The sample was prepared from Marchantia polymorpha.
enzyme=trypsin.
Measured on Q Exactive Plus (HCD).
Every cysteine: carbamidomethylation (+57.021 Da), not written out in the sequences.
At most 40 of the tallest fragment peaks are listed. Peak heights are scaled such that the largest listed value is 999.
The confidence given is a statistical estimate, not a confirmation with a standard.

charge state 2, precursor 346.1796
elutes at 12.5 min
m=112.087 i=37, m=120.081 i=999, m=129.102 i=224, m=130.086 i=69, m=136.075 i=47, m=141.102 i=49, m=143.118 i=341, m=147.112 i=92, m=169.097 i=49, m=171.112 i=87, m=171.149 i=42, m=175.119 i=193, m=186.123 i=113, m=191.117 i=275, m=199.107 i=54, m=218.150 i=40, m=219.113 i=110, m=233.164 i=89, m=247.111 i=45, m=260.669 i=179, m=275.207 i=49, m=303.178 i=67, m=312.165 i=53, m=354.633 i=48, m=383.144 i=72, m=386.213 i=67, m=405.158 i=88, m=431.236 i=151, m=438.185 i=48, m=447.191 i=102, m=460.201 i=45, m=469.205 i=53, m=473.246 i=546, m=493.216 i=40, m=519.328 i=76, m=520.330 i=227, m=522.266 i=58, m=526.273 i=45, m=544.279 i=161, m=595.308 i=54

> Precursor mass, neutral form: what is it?
690.345 Da, the result of (m/z minus 1.00728) times 2.

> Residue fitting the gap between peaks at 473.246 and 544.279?
The gap amounts to 71.033; the matching residue is alanine (A) at residue mass 71.037.

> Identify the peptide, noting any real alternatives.
FASGPGR - 0.95

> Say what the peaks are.
y1 +R = 175.119; y4 +GPG = 386.213; y5 +S = 473.246; y6 +A = 544.279; b2 +FA = 219.113; y3-NH3 = 312.165; y6-H2O = 526.273; a2 = 191.117; Imm-R-NH3 = 112.087; Imm-F = 120.081

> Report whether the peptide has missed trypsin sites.
Zero.

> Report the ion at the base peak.
The peak at m/z 120.081 is the ion Imm-F, which here means the immonium ion of phenylalanine.